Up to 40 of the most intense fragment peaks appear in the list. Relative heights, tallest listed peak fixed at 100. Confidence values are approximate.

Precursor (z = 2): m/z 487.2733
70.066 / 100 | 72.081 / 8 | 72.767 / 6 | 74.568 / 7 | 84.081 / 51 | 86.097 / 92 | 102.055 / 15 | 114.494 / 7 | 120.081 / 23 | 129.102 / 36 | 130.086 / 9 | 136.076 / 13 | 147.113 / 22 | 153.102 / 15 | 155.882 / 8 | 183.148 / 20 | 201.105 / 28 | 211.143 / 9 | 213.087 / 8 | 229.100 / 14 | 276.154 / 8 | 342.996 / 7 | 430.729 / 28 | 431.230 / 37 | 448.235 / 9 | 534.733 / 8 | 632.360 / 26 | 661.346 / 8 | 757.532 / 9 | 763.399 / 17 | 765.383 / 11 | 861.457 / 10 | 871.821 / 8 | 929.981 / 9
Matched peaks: 147.11 -> y1, 276.15 -> y2, 448.24 -> y4, 632.36 -> y6, 763.40 -> y7, 430.73 -> y8^2, 211.14 -> b2, 129.10 -> y1-H2O, 130.09 -> y1-NH3, 183.15 -> a2, 201.11 -> int PM-CO, 229.10 -> int PM, 70.07 -> immonium P, 84.08 -> immonium K-NH3, 86.10 -> immonium L/I, 102.06 -> immonium E
Rank 1: LPMALTAEK (confidence 0.99)
Mods: none; Chemical formula: C43H76N10O13S; Precursor mass error: +0.7 ppm; Explained intensity: 70%; Bond coverage: 6 of 8; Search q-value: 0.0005; Organism: Diaphorina citri

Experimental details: Sample origin: Diaphorina citri. Proteins were cut into peptides with trypsin. Note that the instrument was Q Exactive.